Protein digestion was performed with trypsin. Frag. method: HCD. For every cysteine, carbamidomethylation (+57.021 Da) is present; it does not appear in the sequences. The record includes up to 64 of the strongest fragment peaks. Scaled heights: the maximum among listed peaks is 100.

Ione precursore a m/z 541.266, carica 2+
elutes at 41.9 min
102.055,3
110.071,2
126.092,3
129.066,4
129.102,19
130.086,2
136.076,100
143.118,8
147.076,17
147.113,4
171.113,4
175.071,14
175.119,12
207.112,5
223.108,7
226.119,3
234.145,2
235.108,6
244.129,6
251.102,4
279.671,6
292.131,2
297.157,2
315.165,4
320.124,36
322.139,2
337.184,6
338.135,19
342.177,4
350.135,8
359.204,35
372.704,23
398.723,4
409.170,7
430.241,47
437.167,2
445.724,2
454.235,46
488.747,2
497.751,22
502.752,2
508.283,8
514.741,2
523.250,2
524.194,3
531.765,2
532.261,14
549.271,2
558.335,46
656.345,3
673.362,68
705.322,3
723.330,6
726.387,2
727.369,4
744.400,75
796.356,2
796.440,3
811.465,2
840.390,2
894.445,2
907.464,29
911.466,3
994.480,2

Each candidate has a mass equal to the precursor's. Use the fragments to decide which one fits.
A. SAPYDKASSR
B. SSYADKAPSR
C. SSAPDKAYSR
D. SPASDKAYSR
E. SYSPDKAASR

Answer: B
Count of matched b and y ions: 3 for A, 17 for B, 6 for C, 3 for D and 7 for E.

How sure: 99%
Labelled peaks: {"136.08": "imm. Y", "744.40": "y7", "673.36": "y6", "430.24": "y4", "454.24": "y8++", "558.34": "y5", "320.12": "b3-H2O", "359.20": "y3", "907.46": "y8", "372.70": "y7++", "497.75": "y9++", "338.14": "b3", "147.08": "a2", "532.26": "parent-H2O++", "175.07": "b2", "175.12": "y1", "350.14": "int(YAD)", "223.11": "int(SY-CO)", "409.17": "b4", "244.13": "int(DK)", "337.18": "y6++", "235.11": "int(YA)", "279.67": "y5++", "723.33": "b7", "207.11": "int(YA-CO)", "251.10": "int(SY)", "342.18": "y3-NH3", "727.37": "y7-NH3", "315.17": "int(ADK)", "705.32": "b7-H2O", "524.19": "b5", "437.17": "int(SYAD)", "445.72": "y8-NH3++", "488.75": "y9-H2O++", "726.39": "y7-H2O", "322.14": "int(SYA)"}